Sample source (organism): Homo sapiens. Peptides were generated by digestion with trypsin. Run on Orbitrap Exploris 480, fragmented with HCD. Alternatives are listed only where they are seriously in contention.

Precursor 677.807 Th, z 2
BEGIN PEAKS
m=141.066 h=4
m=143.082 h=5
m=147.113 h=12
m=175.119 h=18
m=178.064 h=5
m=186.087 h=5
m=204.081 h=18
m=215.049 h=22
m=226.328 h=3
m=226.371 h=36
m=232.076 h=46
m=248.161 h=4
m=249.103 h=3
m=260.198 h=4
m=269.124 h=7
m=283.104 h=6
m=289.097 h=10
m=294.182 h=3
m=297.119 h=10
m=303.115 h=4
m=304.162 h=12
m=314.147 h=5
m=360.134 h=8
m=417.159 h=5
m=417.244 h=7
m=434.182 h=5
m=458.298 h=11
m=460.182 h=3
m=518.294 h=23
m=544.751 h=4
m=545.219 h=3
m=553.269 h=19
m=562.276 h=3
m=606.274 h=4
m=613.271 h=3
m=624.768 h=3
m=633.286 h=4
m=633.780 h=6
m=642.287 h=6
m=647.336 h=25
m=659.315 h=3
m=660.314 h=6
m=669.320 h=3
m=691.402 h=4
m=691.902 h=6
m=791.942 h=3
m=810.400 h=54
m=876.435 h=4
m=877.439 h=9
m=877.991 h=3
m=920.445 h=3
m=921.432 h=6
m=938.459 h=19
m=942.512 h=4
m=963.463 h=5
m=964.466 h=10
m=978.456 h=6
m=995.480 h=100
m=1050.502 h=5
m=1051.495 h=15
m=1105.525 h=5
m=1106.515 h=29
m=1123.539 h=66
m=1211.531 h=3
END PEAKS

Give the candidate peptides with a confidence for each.
1. AC(+57.02)QGQYETIER [99%]

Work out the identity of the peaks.
y(1) = 175.119; int QG = 186.087; a(2) = 204.081; b(2) = 232.076; int C(+57.02)Q = 289.097; y(2) = 304.162; int QGQ = 314.147; b(3) = 360.134; b(4) = 417.159; y(3) = 417.244; y(4) = 518.294; b(5) = 545.219; y(9)-H2O++ = 553.269; y(9)++ = 562.276; y(10)-H2O++ = 633.286; y(10)-NH3++ = 633.780; y(10)++ = 642.287; y(5) = 647.336; y(6) = 810.400; y(7)-H2O = 920.445; y(7)-NH3 = 921.432; y(7) = 938.459; y(8)-NH3 = 978.456; y(8) = 995.480; y(9)-H2O = 1105.525; y(9)-NH3 = 1106.515; y(9) = 1123.539